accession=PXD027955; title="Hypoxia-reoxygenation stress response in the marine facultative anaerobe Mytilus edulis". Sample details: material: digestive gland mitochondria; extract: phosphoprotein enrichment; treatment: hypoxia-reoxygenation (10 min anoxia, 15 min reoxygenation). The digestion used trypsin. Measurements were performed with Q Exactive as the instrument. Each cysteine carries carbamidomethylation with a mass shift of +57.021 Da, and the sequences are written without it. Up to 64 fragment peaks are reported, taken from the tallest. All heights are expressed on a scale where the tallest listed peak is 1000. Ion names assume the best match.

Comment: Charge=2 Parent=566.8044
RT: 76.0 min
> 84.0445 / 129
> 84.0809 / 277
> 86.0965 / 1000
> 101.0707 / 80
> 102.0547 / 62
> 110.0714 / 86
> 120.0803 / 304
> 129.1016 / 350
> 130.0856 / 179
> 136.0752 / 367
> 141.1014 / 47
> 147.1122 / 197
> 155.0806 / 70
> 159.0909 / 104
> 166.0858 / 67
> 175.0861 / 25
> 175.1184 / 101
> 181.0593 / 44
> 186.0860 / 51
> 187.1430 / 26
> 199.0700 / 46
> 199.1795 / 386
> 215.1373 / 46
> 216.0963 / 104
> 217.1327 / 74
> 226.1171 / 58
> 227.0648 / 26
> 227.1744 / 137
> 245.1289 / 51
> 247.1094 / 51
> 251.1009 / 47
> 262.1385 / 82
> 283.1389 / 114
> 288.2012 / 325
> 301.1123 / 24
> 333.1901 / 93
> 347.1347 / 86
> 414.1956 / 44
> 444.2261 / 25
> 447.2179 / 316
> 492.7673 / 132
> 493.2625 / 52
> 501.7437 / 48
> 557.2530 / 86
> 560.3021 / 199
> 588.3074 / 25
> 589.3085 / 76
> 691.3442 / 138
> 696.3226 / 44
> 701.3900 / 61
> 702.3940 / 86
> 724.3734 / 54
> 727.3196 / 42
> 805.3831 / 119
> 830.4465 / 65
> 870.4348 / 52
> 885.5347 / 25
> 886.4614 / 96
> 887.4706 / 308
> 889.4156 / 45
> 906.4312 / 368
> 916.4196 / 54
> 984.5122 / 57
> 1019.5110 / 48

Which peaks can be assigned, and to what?
ion	m/z
y1 +K	147.1122
y2 +D	262.1385
y4 +GQ	447.2179
y5 +L	560.3021
y6 +M	691.3442
y7 +N	805.3831
y8 +T	906.4312
y9 +L	1019.5110
b2 +LL	227.1744
y1-18	129.1016
y1-17	130.0856
y9-17(2+)	501.7437
a2	199.1795
internal GQ	186.0860
internal LT-28	187.1430
internal LT	215.1373
internal TN	216.0963
internal ML	245.1289
internal GQD	301.1123
internal TNM	347.1347
internal LGQD	414.1956
Q-17 immonium	84.0445
K-17 immonium	84.0809
L/I immonium	86.0965
Q immonium	101.0707

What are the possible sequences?
#1 LLTNMLGQDK [near certain, 99%]

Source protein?
Serine/threonine-protein phosphatase 6 regulatory subunit 1,Serine/threonine-protein phosphatase 6 regulatory subunit 3 (MEDL_39298, A0A8S3T6W0), residues 93 to 102; the same sequence is also encoded elsewhere (other genes: 1).

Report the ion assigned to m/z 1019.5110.
That's y9 at m/z 1019.5110, in other words the last 9 residues (LTNMLGQDK), charge 1+.

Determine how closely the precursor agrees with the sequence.
The calculated m/z is 566.8052, so the error is -1.4 ppm.